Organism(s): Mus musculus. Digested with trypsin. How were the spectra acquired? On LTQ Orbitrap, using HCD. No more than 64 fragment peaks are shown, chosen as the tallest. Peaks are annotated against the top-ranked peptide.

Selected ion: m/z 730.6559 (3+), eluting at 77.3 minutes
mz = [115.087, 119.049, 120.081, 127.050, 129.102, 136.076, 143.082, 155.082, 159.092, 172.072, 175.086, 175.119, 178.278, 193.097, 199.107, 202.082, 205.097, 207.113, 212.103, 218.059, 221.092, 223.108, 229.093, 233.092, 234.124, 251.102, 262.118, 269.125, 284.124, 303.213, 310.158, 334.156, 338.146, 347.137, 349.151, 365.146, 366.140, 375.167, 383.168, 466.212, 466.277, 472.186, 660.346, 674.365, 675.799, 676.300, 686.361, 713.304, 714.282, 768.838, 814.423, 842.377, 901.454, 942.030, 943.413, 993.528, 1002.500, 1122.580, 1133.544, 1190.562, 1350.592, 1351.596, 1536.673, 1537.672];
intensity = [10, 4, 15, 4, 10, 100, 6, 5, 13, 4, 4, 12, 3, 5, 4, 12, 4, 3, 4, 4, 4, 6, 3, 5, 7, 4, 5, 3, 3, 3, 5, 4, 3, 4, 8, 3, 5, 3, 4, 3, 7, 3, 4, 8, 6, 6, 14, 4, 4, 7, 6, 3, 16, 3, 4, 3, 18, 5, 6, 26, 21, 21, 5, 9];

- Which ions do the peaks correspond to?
  175.119	y1+
303.213	y2+
466.277	y3+
686.361	y5+
814.423	y6+
901.454	y7+
1002.500	y8+
1133.544	y9+
1190.562	y10+
1350.592	y11+
675.799	y11++
1536.673	y12+
768.838	y12++
842.377	y13++
143.082	b2+
375.167	b4-H2O+
115.087	a2+
193.097	GY-CO internal
202.082	SN internal
218.059	C[Carbamidomethyl]G internal
221.092	GY internal
223.108	YS-CO internal
233.092	YS-H2O internal
234.124	NF-CO internal
251.102	YS internal
262.118	NF internal
334.156	FW internal
347.137	YSN-H2O internal
349.151	SNF internal
365.146	YSN internal
120.081	Imm-F
136.076	Imm-Y
159.092	Imm-W
676.300	y11++ iso1
1351.596	y11+ iso1
1537.672	y12+ iso1

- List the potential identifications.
  AAYSNFWC[Carbamidomethyl]GMTSQGYYKR, confident, 99%

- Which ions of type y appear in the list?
  y1, y2, y3, y5, y6, y7, y8, y9, y10, y11, y12 and y13.

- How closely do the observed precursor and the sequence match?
  From the calculated m/z, 730.6559, an error of 0.0 ppm follows.

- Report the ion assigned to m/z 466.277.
  The ion at m/z 466.277 is y3+, corresponding to the last 3 residues (YKR), charge 1+.